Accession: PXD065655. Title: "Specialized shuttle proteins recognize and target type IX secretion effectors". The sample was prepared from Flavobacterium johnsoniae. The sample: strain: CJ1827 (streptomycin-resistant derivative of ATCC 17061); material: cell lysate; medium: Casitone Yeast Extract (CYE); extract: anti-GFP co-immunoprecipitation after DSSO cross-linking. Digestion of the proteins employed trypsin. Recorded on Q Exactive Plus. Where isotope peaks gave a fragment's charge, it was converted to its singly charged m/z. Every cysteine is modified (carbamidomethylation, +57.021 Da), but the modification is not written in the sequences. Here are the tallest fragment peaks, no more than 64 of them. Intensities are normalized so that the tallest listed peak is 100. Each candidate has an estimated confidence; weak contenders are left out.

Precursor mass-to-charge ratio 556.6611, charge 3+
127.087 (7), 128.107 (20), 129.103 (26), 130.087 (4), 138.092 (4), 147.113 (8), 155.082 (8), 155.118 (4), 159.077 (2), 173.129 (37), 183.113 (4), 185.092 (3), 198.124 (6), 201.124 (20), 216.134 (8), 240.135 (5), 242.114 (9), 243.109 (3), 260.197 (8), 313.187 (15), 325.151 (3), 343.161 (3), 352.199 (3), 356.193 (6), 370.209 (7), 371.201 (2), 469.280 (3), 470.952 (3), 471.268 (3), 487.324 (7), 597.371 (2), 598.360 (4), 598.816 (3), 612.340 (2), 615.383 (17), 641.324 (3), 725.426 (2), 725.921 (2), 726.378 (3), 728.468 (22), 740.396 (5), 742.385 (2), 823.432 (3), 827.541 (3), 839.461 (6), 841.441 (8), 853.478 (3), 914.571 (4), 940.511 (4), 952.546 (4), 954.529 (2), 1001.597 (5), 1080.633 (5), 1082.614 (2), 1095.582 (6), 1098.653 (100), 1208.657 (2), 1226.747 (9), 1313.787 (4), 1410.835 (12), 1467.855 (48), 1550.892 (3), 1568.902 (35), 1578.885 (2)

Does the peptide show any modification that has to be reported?
Nope.

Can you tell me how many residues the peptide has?
A total of 16 residues.

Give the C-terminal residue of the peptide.
Lysine [K].

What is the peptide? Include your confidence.
VTGPSKPSSVIQNIIK
Confidence: very strong

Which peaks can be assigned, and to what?
127.087 int(GP-CO) | 129.103 y1-H2O | 130.087 y1-NH3 | 147.113 y1 | 155.082 int(GP) | 159.077 int(TG) | 173.129 a2 | 183.113 b2-H2O | 185.092 int(PS) | 198.124 int(SK-H2O) | 201.124 b2 | 216.134 int(SK) | 240.135 b3-H2O | 242.114 int(GPS) | 243.109 int(QN) | 260.197 y2 | 313.187 int(PSK) | 343.161 int(TGPS) | 356.193 int(IQN) | 370.209 int(GPSK) | 469.280 int(IQNI) | 470.952 y13(3+) | 487.324 y4 | 598.360 y5-NH3 | 612.340 int(PSSVIQ) | 615.383 y5 | 725.426 y14-H2O(2+) | 725.921 y14-NH3(2+) | 728.468 y6 | 823.432 b9-H2O | 827.541 y7 | 841.441 b9 | 914.571 y8 | 940.511 b10 | 1001.597 y9 | 1080.633 y10-H2O | 1098.653 y10 | 1226.747 y11 | 1313.787 y12 | 1410.835 y13 | 1467.855 y14 | 1550.892 y15-H2O | 1568.902 y15